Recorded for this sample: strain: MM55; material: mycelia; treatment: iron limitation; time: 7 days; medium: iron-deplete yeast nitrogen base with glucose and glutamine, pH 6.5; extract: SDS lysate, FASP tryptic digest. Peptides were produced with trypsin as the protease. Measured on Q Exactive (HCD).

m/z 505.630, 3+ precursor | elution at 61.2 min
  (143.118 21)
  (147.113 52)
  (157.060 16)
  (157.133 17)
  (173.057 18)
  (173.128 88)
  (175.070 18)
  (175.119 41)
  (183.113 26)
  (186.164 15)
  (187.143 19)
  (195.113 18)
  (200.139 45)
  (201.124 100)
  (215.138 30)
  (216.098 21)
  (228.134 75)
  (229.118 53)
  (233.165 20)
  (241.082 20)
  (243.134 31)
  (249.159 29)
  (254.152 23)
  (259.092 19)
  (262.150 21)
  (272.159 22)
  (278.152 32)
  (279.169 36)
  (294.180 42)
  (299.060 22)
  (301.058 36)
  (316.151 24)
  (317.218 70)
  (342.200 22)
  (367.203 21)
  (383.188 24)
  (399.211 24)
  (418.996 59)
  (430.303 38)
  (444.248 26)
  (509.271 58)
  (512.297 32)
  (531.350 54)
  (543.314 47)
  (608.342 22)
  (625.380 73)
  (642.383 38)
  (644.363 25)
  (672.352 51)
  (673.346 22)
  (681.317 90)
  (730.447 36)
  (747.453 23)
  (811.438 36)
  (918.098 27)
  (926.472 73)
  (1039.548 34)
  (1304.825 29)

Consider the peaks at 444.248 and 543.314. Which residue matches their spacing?
Taking the difference yields 99.066, in agreement with valine (V), residue mass 99.068.

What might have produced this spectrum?
KSDLVELAQTIGLK
Match confidence: 99%

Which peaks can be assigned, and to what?
y1	147.11
b5²⁺	272.16
internal SDL	316.15
y3	317.22
internal LVE	342.20
y4	430.30
b4	444.25
y5	531.35
b5	543.31
y6-NH3	642.38
a6	644.36
b6	672.35
y7	730.45